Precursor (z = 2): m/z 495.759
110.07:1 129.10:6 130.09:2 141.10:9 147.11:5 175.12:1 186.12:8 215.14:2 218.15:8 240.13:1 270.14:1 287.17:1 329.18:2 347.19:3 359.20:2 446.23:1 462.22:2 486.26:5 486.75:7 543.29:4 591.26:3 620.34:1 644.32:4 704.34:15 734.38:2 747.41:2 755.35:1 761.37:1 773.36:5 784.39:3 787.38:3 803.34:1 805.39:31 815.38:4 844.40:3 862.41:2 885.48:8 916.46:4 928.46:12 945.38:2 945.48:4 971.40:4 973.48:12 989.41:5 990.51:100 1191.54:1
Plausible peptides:
1. [+57.0215]-KTLEDEAK (prob. 0.65)
2. K[+57.0215]TLEDEAK (prob. 0.25)
These differ only in where the modification sits.
Species: Mus musculus
Neutral mass: 989.503 Da
Fragment assignments (first sequence):
mz,ion
990.51,precursor
805.39,y7
704.34,y6
186.12,b1
218.15,y2
486.75,precursor-H2O 2+
129.10,y1-H2O
773.36,b6
147.11,y1
644.32,b5
844.40,b7
591.26,y5
787.38,y7-H2O
347.19,y3
462.22,y4
329.18,y3-H2O
130.09,y1-NH3
270.14,b2-NH3
755.35,b6-H2O
287.17,b2

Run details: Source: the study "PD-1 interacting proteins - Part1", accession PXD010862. This sample is of Mus musculus origin. Experimental condition: material: CD4+ effector T cells; extract: Strep-Tactin affinity purification of PD-1 complexes. The proteins underwent trypsin digestion. The instrument in this experiment was Orbitrap Fusion Lumos. Fragments with a clear isotope pattern were recalculated as singly charged ions.